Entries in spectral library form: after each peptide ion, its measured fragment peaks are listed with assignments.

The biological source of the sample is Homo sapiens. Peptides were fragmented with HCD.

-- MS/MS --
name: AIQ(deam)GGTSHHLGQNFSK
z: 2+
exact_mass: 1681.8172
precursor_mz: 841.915
|| m/z || Height || Annotation ||
|| 110.072 || 35 || H immonium ||
|| 112.051 || 7 ||  ||
|| 120.081 || 8 || F immonium ||
|| 129.103 || 35 || y1-H2O ||
|| 130.087 || 12 || y1-NH3 ||
|| 147.113 || 22 || y1 ||
|| 152.057 || 7 ||  ||
|| 157.134 || 100 || a2 ||
|| 185.129 || 64 || b2 ||
|| 234.145 || 59 || y2 ||
|| 314.172 || 6 || b3 ||
|| 327.129 || 9 ||  ||
|| 381.216 || 32 || y3 ||
|| 382.455 || 7 ||  ||
|| 416.177 || 8 ||  ||
|| 495.255 || 12 || y4 ||
|| 529.266 || 8 || b6 ||
|| 542.014 || 7 ||  ||
|| 551.217 || 7 ||  ||
|| 651.812 || 37 || b13^2 ||
|| 657.321 || 8 ||  ||
|| 657.831 || 7 ||  ||
|| 667.805 || 6 ||  ||
|| 676.328 || 8 || y13-H2O^2 ||
|| 676.826 || 8 || y13-NH3^2 ||
|| 680.338 || 79 || y6 ||
|| 685.338 || 73 || y13^2 ||
|| 711.349 || 12 ||  ||
|| 725.355 || 33 || b14^2 ||
|| 740.850 || 24 || y14-H2O^2 ||
|| 741.348 || 29 || y14-NH3^2 ||
|| 749.855 || 87 || y14^2 ||
|| 752.273 || 7 ||  ||
|| 753.354 || 12 || b8 ||
|| 759.869 || 10 || b15-H2O^2 ||
|| 760.357 || 9 || b15-NH3^2 ||
|| 768.868 || 21 || b15^2 ||
|| 769.366 || 23 || b15^2+i ||
|| 792.415 || 10 ||  ||
|| 793.422 || 54 || y7 ||
|| 806.392 || 10 || y15^2 ||
|| 813.470 || 11 ||  ||
|| 823.897 || 14 ||  ||
|| 832.911 || 75 || precursor-H2O^2 ||
|| 862.433 || 8 ||  ||
|| 890.412 || 37 || b9 ||
|| 892.398 || 8 ||  ||
|| 930.479 || 64 || y8 ||
|| 937.997 || 7 ||  ||
|| 953.791 || 7 ||  ||
|| 1003.493 || 36 || b10 ||
|| 1067.544 || 10 || y9 ||
|| 1068.531 || 10 ||  ||
|| 1154.547 || 24 ||  ||
|| 1155.583 || 11 ||  ||
|| 1302.616 || 10 || b13 ||
|| 1369.673 || 29 || y13 ||
|| 1370.632 || 24 ||  ||
|| 1449.699 || 8 || b14 ||
|| 1467.090 || 8 ||  ||
|| 1480.682 || 8 || y14-H2O ||
|| 1498.712 || 34 || y14 ||
|| 1499.684 || 12 ||  ||
|| 1597.566 || 9 ||  ||
Confidence in the match: firm